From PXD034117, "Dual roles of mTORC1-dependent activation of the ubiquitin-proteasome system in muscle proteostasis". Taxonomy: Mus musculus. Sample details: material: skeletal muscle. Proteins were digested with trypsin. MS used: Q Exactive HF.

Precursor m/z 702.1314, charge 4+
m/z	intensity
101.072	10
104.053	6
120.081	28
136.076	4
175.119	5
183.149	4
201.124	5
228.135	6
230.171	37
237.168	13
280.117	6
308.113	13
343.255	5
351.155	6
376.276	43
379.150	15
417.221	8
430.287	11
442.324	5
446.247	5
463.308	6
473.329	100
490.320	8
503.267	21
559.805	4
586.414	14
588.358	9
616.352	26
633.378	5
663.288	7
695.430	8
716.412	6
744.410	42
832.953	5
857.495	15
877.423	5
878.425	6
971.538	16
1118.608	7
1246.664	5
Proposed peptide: [+229.1629]-SEGLQLNFQQNVDDAMTVLPK[+229.1629], almost certain
Modified residues: a TMT 6/10/11-plex tag on the N-terminus and a TMT 6/10/11-plex tag on K21
Monoisotopic mass: 2804.4784 Da
Explained intensity: 75%
Backbone bonds with an ion: 11 of 20
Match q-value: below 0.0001
Source protein: Ubiquitin carboxyl-terminal hydrolase MINDY-1 (Mindy1, Q76LS9)
Taxon: Mus musculus
Neutral mass: 2804.496 Da
Order not fixed by the main ion series: S1-E2, Q10-V18
Fragment matches: 473.329 y2+, 376.276 y1+, 744.410 b5+, 230.171 whole tag, 120.081 immonium F, 616.352 b4+, 503.267 b3+, 971.538 b7+, 857.495 b6+, 586.414 y3+, 237.168 y2++, 101.072 immonium Q, 588.358 a4+, 1118.608 b8+, 228.135 internal-LN, 104.053 immonium M, 716.412 a5+, 446.247 b2+, 201.124 internal-TV, 1246.664 b9+